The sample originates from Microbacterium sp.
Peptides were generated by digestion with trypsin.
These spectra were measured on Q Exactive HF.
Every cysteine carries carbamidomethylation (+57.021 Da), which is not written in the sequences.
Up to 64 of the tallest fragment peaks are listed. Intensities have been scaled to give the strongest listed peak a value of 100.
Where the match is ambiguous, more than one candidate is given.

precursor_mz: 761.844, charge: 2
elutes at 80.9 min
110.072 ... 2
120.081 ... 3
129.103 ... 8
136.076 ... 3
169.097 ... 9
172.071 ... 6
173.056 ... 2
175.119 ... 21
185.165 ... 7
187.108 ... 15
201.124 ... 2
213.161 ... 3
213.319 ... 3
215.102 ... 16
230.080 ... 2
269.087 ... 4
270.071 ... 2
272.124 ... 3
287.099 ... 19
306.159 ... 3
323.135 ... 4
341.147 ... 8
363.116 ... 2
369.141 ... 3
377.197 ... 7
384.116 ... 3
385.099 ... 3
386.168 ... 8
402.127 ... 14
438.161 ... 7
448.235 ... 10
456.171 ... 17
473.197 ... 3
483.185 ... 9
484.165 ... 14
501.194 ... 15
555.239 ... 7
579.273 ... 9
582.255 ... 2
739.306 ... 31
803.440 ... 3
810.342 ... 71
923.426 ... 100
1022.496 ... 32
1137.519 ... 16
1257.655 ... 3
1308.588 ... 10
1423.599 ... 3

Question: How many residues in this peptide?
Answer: Peptide length = 14 residues.

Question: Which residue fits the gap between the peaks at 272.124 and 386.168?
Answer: The spacing comes out at 114.044. That corresponds to asparagine (N), residue mass 114.043.

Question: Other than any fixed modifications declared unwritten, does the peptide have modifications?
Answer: No.

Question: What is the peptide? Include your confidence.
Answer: VDGNDVLACMAAMR, 99%

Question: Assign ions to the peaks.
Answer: 175.119 [y1], 306.159 [y2], 377.197 [y3], 448.235 [y4], 579.273 [y5], 739.306 [y6], 810.342 [y7], 923.426 [y8], 1022.496 [y9], 1137.519 [y10], 1308.588 [y12], 1423.599 [y13], 215.102 [b2], 272.124 [b3], 386.168 [b4], 501.194 [b5], 369.141 [b4-NH3], 483.185 [b5-H2O], 484.165 [b5-NH3], 582.255 [b6-H2O], 187.108 [a2], 473.197 [a5], 172.071 [int(GN)], 173.056 [int(DG)], 185.165 [int(VL-CO)], 213.161 [int(VL)], 287.099 [int(DGN)], 363.116 [int(ACM)], 402.127 [int(DGND)]

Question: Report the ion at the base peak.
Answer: m/z 923.426 is y8: the last 8 residues (LACMAAMR), charge 1+.

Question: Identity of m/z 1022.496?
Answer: m/z 1022.496: y9, the last 9 residues (VLACMAAMR), charge 1+.

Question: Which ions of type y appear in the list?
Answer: y1, y2, y3, y4, y5, y6, y7, y8, y9, y10, y12 and y13.

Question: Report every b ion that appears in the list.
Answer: b2, b3, b4 and b5.